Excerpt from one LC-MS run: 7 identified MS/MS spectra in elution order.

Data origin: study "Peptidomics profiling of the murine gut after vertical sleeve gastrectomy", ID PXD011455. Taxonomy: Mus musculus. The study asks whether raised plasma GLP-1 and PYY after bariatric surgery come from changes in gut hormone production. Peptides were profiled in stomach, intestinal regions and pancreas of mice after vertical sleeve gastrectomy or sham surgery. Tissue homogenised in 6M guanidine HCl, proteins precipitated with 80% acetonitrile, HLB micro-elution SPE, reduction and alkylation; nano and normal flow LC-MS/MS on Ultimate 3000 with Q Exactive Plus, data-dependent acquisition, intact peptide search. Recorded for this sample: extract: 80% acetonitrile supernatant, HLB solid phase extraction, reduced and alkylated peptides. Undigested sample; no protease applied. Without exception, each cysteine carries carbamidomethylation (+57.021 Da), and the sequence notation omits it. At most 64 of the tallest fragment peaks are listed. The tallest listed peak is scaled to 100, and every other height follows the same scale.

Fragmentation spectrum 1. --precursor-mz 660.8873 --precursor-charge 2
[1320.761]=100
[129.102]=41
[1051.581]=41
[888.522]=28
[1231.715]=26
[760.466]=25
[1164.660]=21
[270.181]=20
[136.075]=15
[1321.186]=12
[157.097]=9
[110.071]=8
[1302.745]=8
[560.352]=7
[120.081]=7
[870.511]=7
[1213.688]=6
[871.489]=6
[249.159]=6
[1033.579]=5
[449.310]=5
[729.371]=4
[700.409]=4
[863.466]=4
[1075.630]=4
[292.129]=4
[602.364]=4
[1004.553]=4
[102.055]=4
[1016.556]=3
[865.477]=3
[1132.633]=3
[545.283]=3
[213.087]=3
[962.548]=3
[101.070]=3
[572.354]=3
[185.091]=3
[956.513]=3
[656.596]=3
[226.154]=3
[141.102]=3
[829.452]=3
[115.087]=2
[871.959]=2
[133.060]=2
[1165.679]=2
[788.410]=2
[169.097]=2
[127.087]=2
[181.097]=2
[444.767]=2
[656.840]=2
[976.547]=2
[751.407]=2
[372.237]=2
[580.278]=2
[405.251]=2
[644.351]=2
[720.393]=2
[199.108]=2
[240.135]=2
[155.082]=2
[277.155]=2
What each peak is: 560.35 is y5, 760.47 is y7, 888.52 is y8, 444.77 is y8++, 1051.58 is y9, 1164.66 is y10, 157.10 is b2, 270.18 is b3, 1004.55 is b9, 1132.63 is b10, 1231.72 is b11, 870.51 is y8-H2O, 871.49 is y8-NH3, 1033.58 is y9-H2O, 1213.69 is b11-H2O, 129.10 is a2, 1320.76 is parent, 249.16 is int LY-CO, 277.16 is int LY, 292.13 is int YQ, 372.24 is int SRK, 101.07 is imm(Q), 136.08 is imm(Y)
Top candidate: GVLYQTVSRKVA, probability 99%
Molecular formula: C59H101N17O17; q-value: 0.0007; Organism: Mus musculus; Order taken from the database: G1-V2, T6-V7, S8-R9

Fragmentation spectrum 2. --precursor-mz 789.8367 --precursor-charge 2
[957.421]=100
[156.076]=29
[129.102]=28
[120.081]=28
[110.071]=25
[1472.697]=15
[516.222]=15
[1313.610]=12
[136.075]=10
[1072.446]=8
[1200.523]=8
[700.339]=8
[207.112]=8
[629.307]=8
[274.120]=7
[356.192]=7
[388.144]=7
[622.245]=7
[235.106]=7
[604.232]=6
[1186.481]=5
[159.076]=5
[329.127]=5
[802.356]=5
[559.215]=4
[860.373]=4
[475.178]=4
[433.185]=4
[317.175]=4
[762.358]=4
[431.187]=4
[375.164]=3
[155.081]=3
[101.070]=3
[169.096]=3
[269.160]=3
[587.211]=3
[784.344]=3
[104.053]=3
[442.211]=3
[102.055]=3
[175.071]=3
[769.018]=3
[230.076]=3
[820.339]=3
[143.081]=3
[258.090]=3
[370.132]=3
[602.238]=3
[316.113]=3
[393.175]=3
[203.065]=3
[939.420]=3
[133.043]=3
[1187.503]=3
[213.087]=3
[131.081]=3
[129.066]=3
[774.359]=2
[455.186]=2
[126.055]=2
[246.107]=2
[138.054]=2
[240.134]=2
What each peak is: 156.08 is y1, 269.16 is y2, 356.19 is y3, 516.22 is y4, 629.31 is y5, 700.34 is y6, 860.37 is y7, 957.42 is y8, 1072.45 is y9, 235.11 is b2, 393.18 is b4, 622.25 is b6, 939.42 is y8-H2O, 274.12 is b3-H2O, 375.16 is b4-H2O, 604.23 is b6-H2O, 207.11 is a2, 131.08 is int GT-CO, 159.08 is int GT, 213.09 is int DP, 230.08 is int ND, 246.11 is int SGT, 258.09 is int PC, 329.13 is int PCA, 388.14 is int GTND, 442.21 is int PCAL, 602.24 is int PCALC, 110.07 is imm(H), 120.08 is imm(F), 133.04 is imm(C(cam))
Top candidate: FSGTNDPCALCSLH, probability 99%
Molecular formula: C65H99N19O23S2; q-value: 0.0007; Organism: Mus musculus; Order taken from the database: F1-S2, G3-T4

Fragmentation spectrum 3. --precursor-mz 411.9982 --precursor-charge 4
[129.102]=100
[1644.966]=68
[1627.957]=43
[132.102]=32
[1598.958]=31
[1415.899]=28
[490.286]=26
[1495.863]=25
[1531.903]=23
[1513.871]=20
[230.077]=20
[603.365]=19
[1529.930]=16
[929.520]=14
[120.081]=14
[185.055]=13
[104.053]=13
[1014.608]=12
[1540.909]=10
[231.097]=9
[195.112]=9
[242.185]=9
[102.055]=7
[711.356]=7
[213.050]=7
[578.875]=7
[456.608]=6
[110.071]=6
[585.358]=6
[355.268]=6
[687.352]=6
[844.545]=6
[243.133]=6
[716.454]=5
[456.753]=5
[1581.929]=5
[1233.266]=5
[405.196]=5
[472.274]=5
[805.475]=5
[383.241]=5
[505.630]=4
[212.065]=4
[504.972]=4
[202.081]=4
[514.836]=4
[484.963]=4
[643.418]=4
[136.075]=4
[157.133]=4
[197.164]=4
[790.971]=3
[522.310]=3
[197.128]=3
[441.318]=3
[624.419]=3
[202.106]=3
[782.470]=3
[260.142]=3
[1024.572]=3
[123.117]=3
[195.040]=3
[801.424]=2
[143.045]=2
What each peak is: 132.10 is y1, 490.29 is y4, 603.37 is y5, 716.45 is y6, 844.55 is y7, 514.84 is y9++, 1415.90 is y12, 1529.93 is y13, 383.24 is y13++++, 230.08 is b2, 801.42 is b7, 929.52 is b8, 1513.87 is b13, 243.13 is y2-H2O, 472.27 is y4-H2O, 585.36 is y5-H2O, 212.07 is b2-H2O, 213.05 is b2-NH3, 456.75 is b8-NH3++, 1495.86 is b13-H2O, 202.08 is a2, 1644.97 is parent, 355.27 is int LKL, 441.32 is int KKAL, 102.06 is imm(E), 104.05 is imm(M)
Top candidate: DNMKKALKLLKTEL, probability 99%
Molecular formula: C73H133N19O21S; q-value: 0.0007; Organism: Mus musculus; Order taken from the database: M3-K5, A6-L7, K11-E13

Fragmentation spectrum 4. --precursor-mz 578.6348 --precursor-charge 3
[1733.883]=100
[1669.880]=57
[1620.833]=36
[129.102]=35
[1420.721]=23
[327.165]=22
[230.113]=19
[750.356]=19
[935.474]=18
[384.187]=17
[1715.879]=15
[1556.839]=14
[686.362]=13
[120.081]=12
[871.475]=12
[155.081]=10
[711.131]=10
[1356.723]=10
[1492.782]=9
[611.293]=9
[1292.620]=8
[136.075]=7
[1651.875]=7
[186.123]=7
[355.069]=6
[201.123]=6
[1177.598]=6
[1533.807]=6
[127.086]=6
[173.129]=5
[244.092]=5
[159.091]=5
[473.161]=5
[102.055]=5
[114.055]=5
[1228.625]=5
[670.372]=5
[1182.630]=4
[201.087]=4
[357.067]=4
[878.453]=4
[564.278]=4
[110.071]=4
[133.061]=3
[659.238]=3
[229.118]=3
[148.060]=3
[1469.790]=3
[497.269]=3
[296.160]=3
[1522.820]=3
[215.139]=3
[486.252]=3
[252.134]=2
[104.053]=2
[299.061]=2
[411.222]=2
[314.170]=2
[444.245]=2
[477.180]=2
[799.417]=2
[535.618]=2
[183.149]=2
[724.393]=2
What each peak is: 148.06 is y1, 564.28 is y4, 750.36 is y5, 878.45 is y6, 935.47 is y7, 1177.60 is y9, 1292.62 is y10, 1420.72 is y11, 1533.81 is y12, 1620.83 is y13, 114.06 is b1, 201.09 is b2, 314.17 is b3, 670.37 is b6, 799.42 is b7, 686.36 is y5-CH4SO, 871.48 is y7-CH4SO, 1228.63 is y10-CH4SO, 1356.72 is y11-CH4SO, 1556.84 is y13-CH4SO, 296.16 is b3-H2O, 1733.88 is parent, 444.25 is int SLKD, 486.25 is int KDLE, 102.06 is imm(E), 104.05 is imm(M), 159.09 is imm(W)
Top candidate: (ac)-ASLKDLEGKWRLM(ox)E, probability 99%
Molecular formula: C76H124N20O24S; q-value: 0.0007; Organism: Mus musculus; Order taken from the database: R11-M13

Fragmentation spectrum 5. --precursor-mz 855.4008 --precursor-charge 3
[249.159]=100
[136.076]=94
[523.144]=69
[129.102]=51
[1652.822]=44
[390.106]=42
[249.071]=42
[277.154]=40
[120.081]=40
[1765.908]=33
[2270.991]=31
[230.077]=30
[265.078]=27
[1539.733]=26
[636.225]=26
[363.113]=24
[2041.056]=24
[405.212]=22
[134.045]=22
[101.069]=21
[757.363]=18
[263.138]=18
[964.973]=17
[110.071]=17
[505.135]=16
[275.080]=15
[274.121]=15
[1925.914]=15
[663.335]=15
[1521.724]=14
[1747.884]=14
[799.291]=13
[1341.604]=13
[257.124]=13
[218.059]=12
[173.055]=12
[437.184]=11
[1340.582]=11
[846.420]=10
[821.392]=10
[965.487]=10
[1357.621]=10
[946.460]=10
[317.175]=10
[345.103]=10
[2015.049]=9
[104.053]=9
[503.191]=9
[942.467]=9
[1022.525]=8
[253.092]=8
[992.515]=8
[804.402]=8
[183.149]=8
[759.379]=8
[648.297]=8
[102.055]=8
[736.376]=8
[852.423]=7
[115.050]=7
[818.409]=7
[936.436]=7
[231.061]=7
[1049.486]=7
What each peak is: 134.05 is y1, 249.07 is y2, 363.11 is y4, 523.14 is y5, 636.23 is y6, 799.29 is y7, 277.15 is b2, 405.21 is b3, 648.30 is b5, 1049.49 is b9, 1539.73 is b13, 1652.82 is b14, 1765.91 is b15, 231.06 is y2-H2O, 345.10 is y4-H2O, 505.14 is y5-H2O, 1521.72 is b13-H2O, 818.41 is b14-NH3++, 1747.88 is b15-H2O, 249.16 is a2, 115.05 is int GG, 173.06 is int GD, 218.06 is int CG, 230.08 is int GGD, 257.12 is int QQ, 274.12 is int LC, 275.08 is int CGG, 390.11 is int CGGD, 437.18 is int YLC, 136.08 is imm(Y)
Top candidate: YIQQDTKGDYQKALLYLCGGDD, probability 99%
Molecular formula: C112H170N28O39S; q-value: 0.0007; Organism: Mus musculus; Order taken from the database: Y1-I2, Q4-D5, T6-D9, Y10-A13

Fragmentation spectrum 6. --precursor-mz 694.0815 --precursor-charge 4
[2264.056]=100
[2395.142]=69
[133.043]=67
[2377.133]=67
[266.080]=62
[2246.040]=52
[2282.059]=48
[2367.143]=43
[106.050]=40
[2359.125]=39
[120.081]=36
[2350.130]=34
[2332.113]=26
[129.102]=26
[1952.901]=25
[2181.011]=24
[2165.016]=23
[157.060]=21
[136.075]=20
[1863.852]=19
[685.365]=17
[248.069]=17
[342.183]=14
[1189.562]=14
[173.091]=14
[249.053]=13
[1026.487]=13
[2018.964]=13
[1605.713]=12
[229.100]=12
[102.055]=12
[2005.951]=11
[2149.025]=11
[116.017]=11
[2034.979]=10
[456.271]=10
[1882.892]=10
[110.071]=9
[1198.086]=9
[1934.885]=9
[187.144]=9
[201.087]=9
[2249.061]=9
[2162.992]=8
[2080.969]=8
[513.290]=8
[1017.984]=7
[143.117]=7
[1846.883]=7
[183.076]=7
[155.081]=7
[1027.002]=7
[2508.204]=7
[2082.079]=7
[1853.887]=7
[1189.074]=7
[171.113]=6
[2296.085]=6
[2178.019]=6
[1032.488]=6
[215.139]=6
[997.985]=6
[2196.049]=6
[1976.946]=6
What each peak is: 106.05 is y1, 266.08 is y2, 201.09 is b2, 1952.90 is b16, 1026.49 is b17++, 2181.01 is b18, 2282.06 is b19, 2395.14 is b20, 1198.09 is b20++, 248.07 is y2-H2O, 183.08 is b2-H2O, 1863.85 is b15-H2O, 1934.89 is b16-H2O, 1017.98 is b17-NH3++, 2162.99 is b18-H2O, 2264.06 is b19-H2O, 2377.13 is b20-H2O, 1189.07 is b20-H2O++, 1189.56 is b20-NH3++, 102.06 is a1, 173.09 is a2, 2367.14 is a20, 143.12 is int AV-CO, 171.11 is int AV, 187.14 is int TI-CO, 215.14 is int TI, 110.07 is imm(H), 120.08 is imm(F), 133.04 is imm(C(cam))
Top candidate: EASNCFTIRHFENKFAVETLICS, probability 90%
Molecular formula: C121H185N33O38S2; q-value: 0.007; Order taken from the database: E1-A2, S3-A16

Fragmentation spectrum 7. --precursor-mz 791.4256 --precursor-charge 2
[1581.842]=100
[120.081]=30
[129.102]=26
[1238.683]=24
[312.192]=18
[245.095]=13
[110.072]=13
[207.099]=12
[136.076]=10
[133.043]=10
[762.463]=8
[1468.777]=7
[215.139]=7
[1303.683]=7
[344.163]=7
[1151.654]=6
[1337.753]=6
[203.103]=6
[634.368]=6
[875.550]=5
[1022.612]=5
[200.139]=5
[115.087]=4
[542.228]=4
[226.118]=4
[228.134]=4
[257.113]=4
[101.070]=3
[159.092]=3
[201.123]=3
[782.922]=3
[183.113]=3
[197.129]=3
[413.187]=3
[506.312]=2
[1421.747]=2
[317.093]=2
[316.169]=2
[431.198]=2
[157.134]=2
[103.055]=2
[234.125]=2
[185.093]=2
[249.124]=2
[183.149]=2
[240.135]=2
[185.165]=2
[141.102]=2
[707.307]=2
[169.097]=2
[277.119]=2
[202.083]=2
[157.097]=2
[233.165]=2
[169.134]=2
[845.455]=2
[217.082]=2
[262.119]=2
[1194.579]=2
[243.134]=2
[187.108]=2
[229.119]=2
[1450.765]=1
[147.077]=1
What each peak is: 506.31 is y4, 634.37 is y5, 762.46 is y6, 875.55 is y7, 1022.61 is y8, 1151.65 is y9, 1238.68 is y10, 1337.75 is y11, 1468.78 is y12, 245.10 is b2, 344.16 is b3, 431.20 is b4, 707.31 is b6, 1303.68 is b11, 1450.77 is b12, 413.19 is b4-H2O, 542.23 is b5-H2O, 316.17 is a3, 782.92 is parent-NH3++, 1581.84 is parent, 101.07 is imm(Q), 120.08 is imm(F)
Top candidate: (ac)-AMVSEFLKQARFL, probability 99%
Molecular formula: C73H116N18O19S; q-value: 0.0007; Organism: Mus musculus; Order taken from the database: A10-R11